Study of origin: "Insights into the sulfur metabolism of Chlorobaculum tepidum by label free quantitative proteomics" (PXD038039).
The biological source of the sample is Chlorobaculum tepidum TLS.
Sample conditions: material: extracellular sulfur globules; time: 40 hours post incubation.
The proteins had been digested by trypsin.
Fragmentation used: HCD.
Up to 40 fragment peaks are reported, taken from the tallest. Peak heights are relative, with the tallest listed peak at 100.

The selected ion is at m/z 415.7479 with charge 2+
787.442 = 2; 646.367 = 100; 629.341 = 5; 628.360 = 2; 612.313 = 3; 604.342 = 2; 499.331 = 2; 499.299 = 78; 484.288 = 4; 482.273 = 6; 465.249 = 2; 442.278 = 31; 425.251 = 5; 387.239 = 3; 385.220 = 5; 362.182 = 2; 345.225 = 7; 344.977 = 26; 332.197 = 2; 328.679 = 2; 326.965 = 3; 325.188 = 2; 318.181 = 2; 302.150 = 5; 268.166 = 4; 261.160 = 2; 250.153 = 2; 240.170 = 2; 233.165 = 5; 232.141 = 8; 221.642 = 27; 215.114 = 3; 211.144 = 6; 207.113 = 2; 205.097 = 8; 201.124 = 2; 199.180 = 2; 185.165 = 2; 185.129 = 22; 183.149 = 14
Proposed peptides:
  ALFGPLGR - near certain, 99%
Mods: none
Chemical formula: C39H63N11O9
Mass error: +0.3 ppm
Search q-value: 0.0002
Organism: Chlorobaculum tepidum
Precursor neutral mass: 829.481 Da
What each peak is: [(183.149, "int. PL-CO"), (185.129, "b2"), (205.097, "int. FG"), (211.144, "int. PL"), (215.114, "y2-NH3"), (221.642, "y4²⁺"), (232.141, "y2"), (233.165, "int. LF-CO"), (250.153, "y5²⁺"), (261.160, "int. LF"), (268.166, "int. GPL"), (302.150, "int. FGP"), (318.181, "int. LFG"), (325.188, "int. GPLG"), (332.197, "b3"), (345.225, "y3"), (425.251, "y4-NH3"), (442.278, "y4"), (482.273, "y5-NH3"), (499.299, "y5"), (629.341, "y6-NH3"), (646.367, "y6")]